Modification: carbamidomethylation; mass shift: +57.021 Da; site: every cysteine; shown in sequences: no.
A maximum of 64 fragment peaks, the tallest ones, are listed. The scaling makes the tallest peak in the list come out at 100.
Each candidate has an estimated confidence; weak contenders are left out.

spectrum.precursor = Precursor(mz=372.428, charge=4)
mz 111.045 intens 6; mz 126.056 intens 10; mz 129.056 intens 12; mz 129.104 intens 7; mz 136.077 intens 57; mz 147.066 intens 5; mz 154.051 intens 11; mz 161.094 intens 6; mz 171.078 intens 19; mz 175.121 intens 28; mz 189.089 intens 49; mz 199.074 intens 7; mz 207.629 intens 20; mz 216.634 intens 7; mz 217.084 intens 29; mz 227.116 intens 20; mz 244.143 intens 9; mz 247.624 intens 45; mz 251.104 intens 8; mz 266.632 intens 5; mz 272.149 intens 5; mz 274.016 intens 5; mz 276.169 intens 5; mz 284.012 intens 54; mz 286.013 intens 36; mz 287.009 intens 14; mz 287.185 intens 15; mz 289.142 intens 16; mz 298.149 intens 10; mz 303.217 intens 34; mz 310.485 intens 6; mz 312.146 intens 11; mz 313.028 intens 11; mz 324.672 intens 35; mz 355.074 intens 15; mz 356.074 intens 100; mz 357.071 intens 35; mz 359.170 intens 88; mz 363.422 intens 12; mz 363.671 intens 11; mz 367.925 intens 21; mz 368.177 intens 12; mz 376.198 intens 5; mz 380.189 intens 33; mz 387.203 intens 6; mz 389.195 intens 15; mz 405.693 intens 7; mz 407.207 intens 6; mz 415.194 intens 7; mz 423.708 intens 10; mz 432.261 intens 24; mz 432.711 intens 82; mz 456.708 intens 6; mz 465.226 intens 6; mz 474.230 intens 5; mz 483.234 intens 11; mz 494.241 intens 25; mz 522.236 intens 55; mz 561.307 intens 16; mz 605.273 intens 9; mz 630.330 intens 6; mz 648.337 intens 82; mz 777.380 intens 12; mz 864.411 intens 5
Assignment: SRDYTSESEEKR
Confidence: 99%
Mods: none | Chemical formula: C59H95N19O26 | Calculated mass: 1485.6696 Da | Bonds covered: 10 of 11 | Order not shown by the fragments: S1-R2
Assignments: 359.170 is b3 | 648.337 is y5 | 432.711 is y7 2+ | 136.077 is immonium Y | 522.236 is b4 | 189.089 is internal TS | 324.672 is y5 2+ | 303.217 is y2 | 380.189 is y6-H2O 2+ | 217.084 is internal SE | 175.121 is y1 | 494.241 is a4 | 432.261 is y3 | 367.925 is parent-H2O 4+ | 207.629 is y3-H2O 2+ | 227.116 is b2-NH3 | 171.078 is internal TS-H2O | 561.307 is y4 | 389.195 is y6 2+ | 777.380 is y6 | 368.177 is parent-H2O 4+ 13C | 483.234 is y8 2+ | 312.146 is b5 2+ | 423.708 is y7-H2O 2+ | 244.143 is b2 | 605.273 is b5-H2O | 199.074 is internal SE-H2O | 216.634 is y3 2+ | 415.194 is y10 3+ | 630.330 is y5-H2O | 161.094 is internal TS-CO | 474.230 is y8-H2O 2+ | 864.411 is y7 | 272.149 is y4-H2O 2+

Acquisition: Sample: Homo sapiens. The peptides result from digestion with trypsin. Fragmentation was done with HCD.